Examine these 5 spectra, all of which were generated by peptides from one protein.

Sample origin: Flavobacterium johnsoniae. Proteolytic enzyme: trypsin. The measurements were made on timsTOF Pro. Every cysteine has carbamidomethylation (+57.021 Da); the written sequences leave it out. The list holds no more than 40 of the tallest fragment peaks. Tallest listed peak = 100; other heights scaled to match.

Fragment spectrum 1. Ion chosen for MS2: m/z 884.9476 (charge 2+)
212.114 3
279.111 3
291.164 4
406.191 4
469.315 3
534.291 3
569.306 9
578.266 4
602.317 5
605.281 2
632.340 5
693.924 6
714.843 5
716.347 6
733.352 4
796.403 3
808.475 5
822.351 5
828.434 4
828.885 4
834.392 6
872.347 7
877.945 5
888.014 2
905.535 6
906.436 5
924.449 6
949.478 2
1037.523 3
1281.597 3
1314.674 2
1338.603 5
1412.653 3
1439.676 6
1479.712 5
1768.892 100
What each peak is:
- 1768.892: precursor
- 569.306: b5
- 924.449: y8
- 906.436: y8-H2O
- 714.843: y12^2+
- 291.164: y3
- 828.434: b7-NH3
- 406.191: y4
- 534.291: y5
- 1037.523: y9
Best hit: INLNNYIEFNKDSGK, 99%

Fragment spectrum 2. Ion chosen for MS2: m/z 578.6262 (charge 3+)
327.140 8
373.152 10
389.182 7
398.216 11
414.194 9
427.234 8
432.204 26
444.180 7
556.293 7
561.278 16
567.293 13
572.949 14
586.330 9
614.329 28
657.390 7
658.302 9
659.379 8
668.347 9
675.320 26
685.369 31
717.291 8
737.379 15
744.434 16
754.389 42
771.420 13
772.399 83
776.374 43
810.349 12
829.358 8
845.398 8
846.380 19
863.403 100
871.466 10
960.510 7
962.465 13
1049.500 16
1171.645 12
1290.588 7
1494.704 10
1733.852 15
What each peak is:
- 863.403: y7
- 772.399: b7
- 776.374: y6
- 754.389: b7-H2O
- 685.369: b6
- 614.329: b5
- 432.204: y7^2+
- 675.320: y5
- 846.380: y7-NH3
- 1049.500: y9
- 561.278: y4
- 1733.852: precursor
- 572.949: precursor-NH3^3+
- 962.465: y8
- 398.216: y3
- 373.152: internal DAW
- 871.466: b8
- 668.347: b6-NH3
- 427.234: b8-H2O^2+
- 845.398: y7-H2O
Best hit: KIDAWASVSTNYNHK, 99%

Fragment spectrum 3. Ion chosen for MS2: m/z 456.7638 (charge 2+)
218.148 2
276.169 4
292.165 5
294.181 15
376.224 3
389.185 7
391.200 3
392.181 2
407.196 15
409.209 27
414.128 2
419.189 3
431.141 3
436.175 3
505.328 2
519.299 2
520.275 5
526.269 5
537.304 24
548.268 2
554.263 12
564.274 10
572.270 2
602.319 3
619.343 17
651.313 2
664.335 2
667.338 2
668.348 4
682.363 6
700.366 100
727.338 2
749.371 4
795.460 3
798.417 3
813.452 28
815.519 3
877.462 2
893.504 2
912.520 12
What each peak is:
- 700.366: y5
- 813.452: y6
- 409.209: y3
- 537.304: y4
- 619.343: b5
- 407.196: internal YKD
- 294.181: y2
- 912.520: precursor
- 554.263: internal YKDF
- 682.363: y5-H2O
- 520.275: y4-NH3
- 292.165: internal YK
- 276.169: y2-H2O
- 391.200: y3-H2O
- 602.319: b5-NH3
- 376.224: b3
- 519.299: y4-H2O
- 392.181: y3-NH3
Best hit: VIYKDFK, 99%

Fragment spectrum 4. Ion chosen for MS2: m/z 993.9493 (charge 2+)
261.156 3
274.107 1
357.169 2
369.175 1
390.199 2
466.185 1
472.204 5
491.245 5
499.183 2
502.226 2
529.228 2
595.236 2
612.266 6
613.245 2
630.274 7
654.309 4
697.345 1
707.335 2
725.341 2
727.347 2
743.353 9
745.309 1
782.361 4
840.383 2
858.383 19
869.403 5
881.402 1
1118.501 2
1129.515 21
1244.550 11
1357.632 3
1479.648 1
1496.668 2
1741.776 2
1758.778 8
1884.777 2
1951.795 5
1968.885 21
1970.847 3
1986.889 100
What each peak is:
- 1986.889: precursor
- 1129.515: y9
- 858.383: b8
- 1244.550: y10
- 743.353: b7
- 1758.778: y15
- 630.274: b6
- 612.266: b6-H2O
- 472.204: b4
- 491.245: y4
- 869.403: y7
- 654.309: y5
- 782.361: y6
- 1357.632: y11
- 261.156: y2
- 1741.776: y15-NH3
- 390.199: y3
- 840.383: b8-H2O
- 725.341: b7-H2O
- 529.228: b5
- 1118.501: b10
- 1496.668: b13
- 613.245: b6-NH3
- 1479.648: b13-NH3
Best hit: LDQDGTLDPYSQYTENK, 99%

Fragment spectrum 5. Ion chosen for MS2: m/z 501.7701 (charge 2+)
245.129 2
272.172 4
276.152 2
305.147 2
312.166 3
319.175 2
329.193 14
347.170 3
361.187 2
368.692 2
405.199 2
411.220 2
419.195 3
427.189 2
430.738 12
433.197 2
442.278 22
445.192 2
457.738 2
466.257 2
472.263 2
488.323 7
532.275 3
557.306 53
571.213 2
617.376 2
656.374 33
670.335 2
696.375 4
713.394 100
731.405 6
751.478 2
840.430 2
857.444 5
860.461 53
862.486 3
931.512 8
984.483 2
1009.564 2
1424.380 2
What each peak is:
- 713.394: y7
- 557.306: y5
- 860.461: y8
- 656.374: y6
- 442.278: y4
- 329.193: y3
- 430.738: y8^2+
- 931.512: y9
- 696.375: y7-NH3
- 272.172: y2
- 419.195: internal FGVD
- 312.166: y3-NH3
- 347.170: b4
- 319.175: a4
- 457.738: y9-NH3^2+
- 466.257: y9^2+
Best hit: AAFGVDIGPR, 99%

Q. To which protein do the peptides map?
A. Carbohydrate family 9 binding domain-like (SAMN05444388_101140, A0A1M5FWE4).

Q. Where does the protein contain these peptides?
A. INLNNYIEFNKDSGK (523-537), KIDAWASVSTNYNHK (586-600), AAFGVDIGPR (618-627), LDQDGTLDPYSQYTENK (712-728), VIYKDFK (765-771).

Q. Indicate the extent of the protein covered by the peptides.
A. Residues covered: 64; residues in the protein: 808; coverage: 8%.